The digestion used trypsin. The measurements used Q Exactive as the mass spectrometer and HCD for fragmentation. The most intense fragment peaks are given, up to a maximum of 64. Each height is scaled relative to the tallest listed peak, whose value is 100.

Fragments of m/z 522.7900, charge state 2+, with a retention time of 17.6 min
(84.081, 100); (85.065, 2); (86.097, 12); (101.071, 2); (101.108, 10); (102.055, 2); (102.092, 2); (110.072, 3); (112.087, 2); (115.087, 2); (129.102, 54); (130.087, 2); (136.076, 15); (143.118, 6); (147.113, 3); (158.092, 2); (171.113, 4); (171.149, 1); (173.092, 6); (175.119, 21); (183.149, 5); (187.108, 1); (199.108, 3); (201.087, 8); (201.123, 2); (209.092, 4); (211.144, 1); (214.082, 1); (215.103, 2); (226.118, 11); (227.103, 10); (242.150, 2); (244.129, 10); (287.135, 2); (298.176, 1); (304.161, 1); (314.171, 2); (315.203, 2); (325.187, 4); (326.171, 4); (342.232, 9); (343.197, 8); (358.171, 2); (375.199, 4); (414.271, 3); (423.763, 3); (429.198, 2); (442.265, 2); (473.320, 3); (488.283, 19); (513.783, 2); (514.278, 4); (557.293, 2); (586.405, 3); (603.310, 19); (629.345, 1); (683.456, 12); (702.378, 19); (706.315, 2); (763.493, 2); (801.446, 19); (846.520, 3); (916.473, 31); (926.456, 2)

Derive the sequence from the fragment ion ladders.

Precursor record: m/z 522.7900 | charge 2+ | neutral mass 1043.565 Da.

y series, C-terminal end first, starting from the mass of water plus a proton (19.018):
y1 175.119: +156.101 = R
y2 304.161: +129.042 = E
y3 375.199: +71.038 = A
y4 488.283: +113.084 = L/I
y5 603.310: +115.027 = D
y6 702.378: +99.068 = V
y7 801.446: +99.068 = V
y8 916.473: +115.027 = D
Last y -> MH+ (whole peptide): 128.10 = K

b-ion series, N-terminus onward, starting at 1.007 (a proton):
b2 244.129: +243.122 = maybe D + K, or R + S; order not shown
b3 343.197: +99.068 = V
b4 442.265: +99.068 = V
b5 557.293: +115.028 = D

With a calculated mass of 1043.561 Da, KDVVDIAER is the matched peptide. The ladders do not distinguish L from I.

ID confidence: secure, 99%
Fragment ions: {"84.08": "immonium K-17", "86.10": "immonium L/I", "101.11": "a1", "102.06": "immonium E", "112.09": "immonium R-17", "158.09": "y1-17", "173.09": "AE-28 internal", "175.12": "y1", "187.11": "DV-28 internal", "201.09": "AE internal", "215.10": "DV internal", "226.12": "b2-18", "227.10": "b2-17", "244.13": "b2", "287.14": "y2-17", "304.16": "y2", "314.17": "DVV internal", "315.20": "a3", "325.19": "b3-18", "326.17": "b3-17", "343.20": "b3", "358.17": "y3-17", "375.20": "y3", "414.27": "a4", "429.20": "DVVD internal", "442.27": "b4", "488.28": "y4", "513.78": "parent-18^2", "514.28": "parent-17^2", "557.29": "b5", "603.31": "y5", "702.38": "y6", "801.45": "y7", "916.47": "y8"}